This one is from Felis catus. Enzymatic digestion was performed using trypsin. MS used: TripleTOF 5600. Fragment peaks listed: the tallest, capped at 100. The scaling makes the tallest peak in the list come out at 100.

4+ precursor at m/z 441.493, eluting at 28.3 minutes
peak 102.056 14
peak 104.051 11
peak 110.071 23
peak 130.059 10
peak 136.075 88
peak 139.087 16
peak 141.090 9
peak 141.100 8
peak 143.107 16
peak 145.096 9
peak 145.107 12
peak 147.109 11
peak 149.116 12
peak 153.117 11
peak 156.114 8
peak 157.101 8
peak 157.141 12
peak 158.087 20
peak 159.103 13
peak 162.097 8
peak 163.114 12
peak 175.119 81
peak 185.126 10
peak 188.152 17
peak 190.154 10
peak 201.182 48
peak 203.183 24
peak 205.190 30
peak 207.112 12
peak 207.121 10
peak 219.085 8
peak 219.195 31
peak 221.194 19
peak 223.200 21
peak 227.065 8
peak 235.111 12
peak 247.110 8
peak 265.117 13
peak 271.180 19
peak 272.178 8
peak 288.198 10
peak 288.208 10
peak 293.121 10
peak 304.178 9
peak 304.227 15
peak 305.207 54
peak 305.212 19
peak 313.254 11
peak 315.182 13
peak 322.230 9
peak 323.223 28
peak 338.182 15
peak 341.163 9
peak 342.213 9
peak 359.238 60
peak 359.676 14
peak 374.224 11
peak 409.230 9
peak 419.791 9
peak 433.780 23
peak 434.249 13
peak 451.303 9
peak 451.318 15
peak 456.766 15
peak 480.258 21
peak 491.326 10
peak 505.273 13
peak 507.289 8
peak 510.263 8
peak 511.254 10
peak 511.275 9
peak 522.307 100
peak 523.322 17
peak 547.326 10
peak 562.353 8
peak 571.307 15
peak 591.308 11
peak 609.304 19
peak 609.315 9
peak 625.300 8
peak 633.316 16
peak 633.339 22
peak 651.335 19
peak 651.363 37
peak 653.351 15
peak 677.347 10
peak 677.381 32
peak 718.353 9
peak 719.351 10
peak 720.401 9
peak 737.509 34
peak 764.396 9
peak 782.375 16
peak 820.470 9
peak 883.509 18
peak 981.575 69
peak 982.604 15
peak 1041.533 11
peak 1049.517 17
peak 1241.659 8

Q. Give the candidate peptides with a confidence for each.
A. (itraq8)-K(itraq8)EDMEYALR
Match probability: 99%

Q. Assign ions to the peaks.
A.
175.119: y_1
288.198: y_2
359.238: y_3
522.307: y_4
651.335: y_5
782.375: y_6
737.509: b_1
433.780: b_2^2
981.575: b_3
1241.659: b_5
271.180: y_2-NH3
342.213: y_3-NH3
505.273: y_4-NH3
633.339: y_5-H2O
104.051: imm(M)
136.075: imm(Y)
305.212: intact tag

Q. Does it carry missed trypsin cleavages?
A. 1 altogether: after K1.

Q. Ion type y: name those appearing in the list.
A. y1, y2, y3, y4, y5 and y6.

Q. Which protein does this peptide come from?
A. RRM domain-containing protein (SRSF9, A0ABI8A1G2), residues 155 to 163.

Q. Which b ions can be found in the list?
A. b1, b2, b3 and b5.